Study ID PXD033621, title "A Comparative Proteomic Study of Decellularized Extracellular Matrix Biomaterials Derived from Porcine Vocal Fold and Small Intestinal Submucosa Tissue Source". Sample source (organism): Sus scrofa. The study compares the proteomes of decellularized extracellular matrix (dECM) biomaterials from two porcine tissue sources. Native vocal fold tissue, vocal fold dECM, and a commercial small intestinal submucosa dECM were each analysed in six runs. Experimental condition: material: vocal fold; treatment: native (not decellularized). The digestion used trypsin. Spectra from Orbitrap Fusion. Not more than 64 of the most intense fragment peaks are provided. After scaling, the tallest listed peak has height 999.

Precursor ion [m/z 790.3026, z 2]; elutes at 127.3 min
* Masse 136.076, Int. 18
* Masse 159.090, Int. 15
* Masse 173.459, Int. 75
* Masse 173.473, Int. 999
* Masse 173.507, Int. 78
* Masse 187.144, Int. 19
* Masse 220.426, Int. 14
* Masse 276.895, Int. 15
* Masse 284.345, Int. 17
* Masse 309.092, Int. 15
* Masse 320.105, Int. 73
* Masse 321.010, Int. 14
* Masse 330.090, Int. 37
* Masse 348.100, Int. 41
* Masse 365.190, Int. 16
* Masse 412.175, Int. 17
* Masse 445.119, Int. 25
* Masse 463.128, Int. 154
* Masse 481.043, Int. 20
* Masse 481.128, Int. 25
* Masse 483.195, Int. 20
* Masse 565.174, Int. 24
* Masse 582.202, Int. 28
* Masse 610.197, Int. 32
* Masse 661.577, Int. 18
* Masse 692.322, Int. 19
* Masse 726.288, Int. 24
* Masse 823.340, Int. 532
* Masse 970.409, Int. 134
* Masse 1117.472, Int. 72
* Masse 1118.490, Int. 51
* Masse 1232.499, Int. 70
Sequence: C[Carboxymethyl]WDFFPAGDC[Carboxymethyl]FR
Chance of being right: 99%
Modifications: carboxymethylation on C1 and carboxymethylation on C10
Formula: C72H90N16O21S2
Monoisotopic mass: 1578.5908 Da
Matched intensity: 47%
Bonds covered: 5 of 11
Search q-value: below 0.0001
Observed mass: 1578.591 Da
Order not fixed by the main ion series: C1-W2, A7-R12
Ions assigned: 823.340 [y7], 463.128 [b3], 970.409 [y8], 320.105 [a2], 1117.472 [y9], 1232.499 [y10], 348.100 [b2], 330.090 [b2-H2O], 610.197 [b4], 582.202 [a4], 445.119 [b3-H2O], 726.288 [y6], 412.175 [y7^2+], 309.092 [internal C[Carboxymethyl]F], 159.090 [immonium W]